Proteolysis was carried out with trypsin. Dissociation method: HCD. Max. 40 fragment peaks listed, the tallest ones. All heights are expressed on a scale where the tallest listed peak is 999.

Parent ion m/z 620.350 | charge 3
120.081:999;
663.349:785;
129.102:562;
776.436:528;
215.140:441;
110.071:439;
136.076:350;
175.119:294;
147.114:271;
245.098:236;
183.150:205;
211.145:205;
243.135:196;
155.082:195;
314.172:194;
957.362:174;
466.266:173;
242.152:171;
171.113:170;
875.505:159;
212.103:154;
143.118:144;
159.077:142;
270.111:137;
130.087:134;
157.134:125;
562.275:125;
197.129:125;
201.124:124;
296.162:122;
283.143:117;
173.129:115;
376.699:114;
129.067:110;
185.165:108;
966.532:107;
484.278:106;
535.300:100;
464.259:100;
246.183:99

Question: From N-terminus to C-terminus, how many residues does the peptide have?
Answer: Number of residues: 19.

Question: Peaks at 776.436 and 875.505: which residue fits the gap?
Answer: The residue matching the gap of 99.069 is valine (V), residue mass 99.068.

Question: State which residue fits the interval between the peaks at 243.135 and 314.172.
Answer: For a gap of 71.037, the match is alanine (A), with residue mass 71.037.

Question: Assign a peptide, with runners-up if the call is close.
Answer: ELALGLASQTVLGAASMVK, 0.99

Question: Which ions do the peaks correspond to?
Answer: 147.11 [y1]; 246.18 [y2]; 464.26 [y4]; 663.35 [y7]; 776.44 [y8]; 875.51 [y9]; 243.14 [b2]; 314.17 [b3]; 484.28 [b5]; 129.10 [y1-H2O]; 130.09 [y1-NH3]; 296.16 [b3-H2O]; 466.27 [b5-H2O]; 966.53 [b10-H2O]; 215.14 [a2]; 242.15 [ALG internal]

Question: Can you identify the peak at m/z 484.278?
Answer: m/z 484.278 is assigned as b5, that is, the first 5 residues (ELALG), charge 1+.

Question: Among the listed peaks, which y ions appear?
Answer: y1, y2, y4, y7, y8 and y9.

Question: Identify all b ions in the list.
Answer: b2, b3 and b5.